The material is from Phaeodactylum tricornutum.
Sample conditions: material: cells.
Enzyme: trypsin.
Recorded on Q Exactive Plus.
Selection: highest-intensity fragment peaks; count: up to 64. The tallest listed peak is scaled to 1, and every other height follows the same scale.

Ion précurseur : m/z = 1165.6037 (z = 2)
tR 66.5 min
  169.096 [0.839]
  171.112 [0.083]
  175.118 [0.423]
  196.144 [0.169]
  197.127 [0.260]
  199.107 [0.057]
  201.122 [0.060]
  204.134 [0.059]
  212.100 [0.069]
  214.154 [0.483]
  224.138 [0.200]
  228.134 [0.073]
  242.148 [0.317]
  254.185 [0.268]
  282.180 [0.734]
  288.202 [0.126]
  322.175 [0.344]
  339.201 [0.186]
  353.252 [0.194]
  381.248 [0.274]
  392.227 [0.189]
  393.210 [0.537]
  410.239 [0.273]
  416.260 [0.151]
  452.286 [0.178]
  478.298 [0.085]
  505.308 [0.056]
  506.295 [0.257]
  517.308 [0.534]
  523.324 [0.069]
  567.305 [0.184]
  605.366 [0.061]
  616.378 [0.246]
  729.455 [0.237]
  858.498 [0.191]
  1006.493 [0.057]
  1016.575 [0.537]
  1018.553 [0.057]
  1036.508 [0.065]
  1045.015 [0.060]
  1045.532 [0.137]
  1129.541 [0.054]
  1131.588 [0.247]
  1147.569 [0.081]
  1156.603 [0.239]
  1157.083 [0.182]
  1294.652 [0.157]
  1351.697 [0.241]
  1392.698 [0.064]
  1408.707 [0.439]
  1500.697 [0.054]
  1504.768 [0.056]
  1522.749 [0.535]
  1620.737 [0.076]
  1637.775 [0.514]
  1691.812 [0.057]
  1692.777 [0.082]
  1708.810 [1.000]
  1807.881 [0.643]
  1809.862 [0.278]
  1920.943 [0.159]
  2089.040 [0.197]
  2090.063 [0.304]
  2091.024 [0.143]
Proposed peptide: QLPAIVADNGGYDSAELVTQLR
Chance of being right: 99%
Other contenders: nothing close
Molecular formula: C101H164N28O35
Theoretical neutral mass: 2329.1914 Da
Matched intensity: 82%
Species: Phaeodactylum tricornutum
Residues the ladder does not order: Q1-L2, S14-A15
Assigned peaks:
mz,ion
169.096,int(PA)
171.112,int(VA)
175.118,y1
201.122,int(VT)
214.154,a2
224.138,b2-H2O
242.148,b2
282.180,int(LPA)
288.202,y2
322.175,b3-NH3
339.201,b3
381.248,int(PAIV)
392.227,b4-H2O
393.210,b4-NH3
410.239,b4
416.260,y3
452.286,int(PAIVA)
505.308,b5-H2O
506.295,b5-NH3
517.308,y4
523.324,b5
605.366,b6-NH3
616.378,y5
729.455,y6
858.498,y7
1016.575,y9
1036.508,y20-NH3++
1045.015,y20++
1131.588,y10
1156.603,precursor-H2O++
1157.083,precursor-NH3++
1294.652,y11
1351.697,y12
1408.707,y13
1522.749,y14
1620.737,y15-NH3
1637.775,y15
1691.812,y16-NH3
1708.810,y16
1807.881,y17
1920.943,y18
2089.040,y20